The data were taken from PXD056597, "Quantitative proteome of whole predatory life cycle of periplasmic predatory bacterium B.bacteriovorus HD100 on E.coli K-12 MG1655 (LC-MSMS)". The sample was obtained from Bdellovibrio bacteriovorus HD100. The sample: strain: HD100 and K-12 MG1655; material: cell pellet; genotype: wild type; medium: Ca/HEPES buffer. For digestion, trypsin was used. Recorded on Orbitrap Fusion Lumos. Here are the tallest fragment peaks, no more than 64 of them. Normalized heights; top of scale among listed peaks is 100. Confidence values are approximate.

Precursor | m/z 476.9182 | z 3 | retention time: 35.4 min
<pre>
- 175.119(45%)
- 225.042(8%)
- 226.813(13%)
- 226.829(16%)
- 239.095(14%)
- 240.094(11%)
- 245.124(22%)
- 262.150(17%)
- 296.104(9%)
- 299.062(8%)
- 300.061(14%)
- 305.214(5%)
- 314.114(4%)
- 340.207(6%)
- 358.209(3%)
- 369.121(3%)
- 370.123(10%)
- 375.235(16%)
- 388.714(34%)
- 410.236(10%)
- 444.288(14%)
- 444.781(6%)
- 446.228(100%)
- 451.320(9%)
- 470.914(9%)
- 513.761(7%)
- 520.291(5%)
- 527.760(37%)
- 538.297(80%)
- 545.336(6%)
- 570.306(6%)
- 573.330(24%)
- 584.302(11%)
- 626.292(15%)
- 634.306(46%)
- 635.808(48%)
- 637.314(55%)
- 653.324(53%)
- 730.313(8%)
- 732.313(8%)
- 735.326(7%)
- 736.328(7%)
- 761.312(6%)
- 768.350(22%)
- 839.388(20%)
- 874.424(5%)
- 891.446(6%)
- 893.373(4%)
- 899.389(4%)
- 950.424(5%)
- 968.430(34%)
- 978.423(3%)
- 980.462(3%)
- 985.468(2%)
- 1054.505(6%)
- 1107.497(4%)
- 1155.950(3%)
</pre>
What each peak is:
175.119 → y1 +R
262.150 → y2 +S
375.235 → y3 +I
538.297 → y4 +Y
653.324 → y5 +D
768.350 → y6 +D
839.388 → y7 +A
968.430 → y8 +E
388.714 → b4²⁺
891.446 → b5 +D
446.228 → b5²⁺
1054.505 → b6 +Y
527.760 → b6²⁺
584.302 → b7²⁺ +I
245.124 → y2-NH3
358.209 → y3-NH3
520.291 → y4-H2O
950.424 → y8-H2O
573.330 → b2-NH3
874.424 → b5-NH3
470.914 → prec-H2O³⁺
305.214 → cleaved tag
Best candidate: (+304.21)-READDYISR
Conf.: near certain
Runners-up: none
Modifications: a TMTpro tag on the N-terminus
Elemental formula: C54[13C]7H98N16[15N]2O21
Calculated monoisotopic mass: 1427.7329 Da
Precursor mass error: -0.1 ppm
Share of listed intensity explained: 59%
Backbone bonds with an ion: 8 of 8
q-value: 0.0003
Protein match: Pseudouridylate synthase (rsuA2, Q6MLP0)
Species: Bdellovibrio bacteriovorus
Measured neutral mass: 1427.733 Da
Order not shown by the fragments: none